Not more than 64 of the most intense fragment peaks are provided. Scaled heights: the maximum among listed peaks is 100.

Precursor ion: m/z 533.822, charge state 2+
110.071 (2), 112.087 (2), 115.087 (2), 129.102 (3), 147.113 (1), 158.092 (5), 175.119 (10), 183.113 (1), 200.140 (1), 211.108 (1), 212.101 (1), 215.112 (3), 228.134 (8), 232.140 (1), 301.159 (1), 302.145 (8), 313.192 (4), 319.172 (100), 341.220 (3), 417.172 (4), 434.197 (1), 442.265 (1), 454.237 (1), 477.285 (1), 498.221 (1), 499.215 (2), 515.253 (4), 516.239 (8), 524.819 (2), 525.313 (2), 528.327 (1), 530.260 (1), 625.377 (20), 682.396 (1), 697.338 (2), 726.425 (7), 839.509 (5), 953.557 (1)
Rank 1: LNLTPPQKR
Probability: 99%
Modified residues: none
Elemental formula: C47H83N15O13
Intensity explained: 33%
Bonds covered: 6 of 8
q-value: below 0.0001
From protein: Uncharacterized protein (Amuc_0352, B2UMY5)
Location: 266-274
Species: Akkermansia muciniphila
Observed mass: 1065.629 Da
Order taken from the database: P6-K8
Marked peaks:
110.071 2 unassigned
112.087 2 Imm-R-NH3
115.087 2 unassigned
129.102 3 unassigned
147.113 1 unassigned
158.092 5 y1-NH3
175.119 10 y1
183.113 1 unassigned
200.140 1 a2
211.108 1 b2-NH3
212.101 1 unassigned
215.112 3 unassigned
228.134 8 b2
232.140 1 unassigned
301.159 1 unassigned
302.145 8 unassigned
313.192 4 y5(2+)
319.172 100 unassigned
341.220 3 b3
417.172 4 unassigned
434.197 1 unassigned
442.265 1 b4
454.237 1 unassigned
477.285 1 unassigned
498.221 1 unassigned
499.215 2 unassigned
515.253 4 unassigned
516.239 8 unassigned
524.819 2 prec-H2O(2+)
525.313 2 prec-NH3(2+)
528.327 1 y4
530.260 1 unassigned
625.377 20 y5
682.396 1 unassigned
697.338 2 unassigned
726.425 7 y6
839.509 5 y7
953.557 1 y8

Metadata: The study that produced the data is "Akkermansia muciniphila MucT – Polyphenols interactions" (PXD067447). Sample origin: Akkermansia muciniphila ATCC BAA-835. Experimental condition: strain: MucT (ATCC BAA-835); material: cells; medium: basal medium; treatment: vehicle control; time: 21 h. Proteins were digested with trypsin. The mass spectrometer used was Orbitrap Exploris 480, with HCD as the fragmentation method.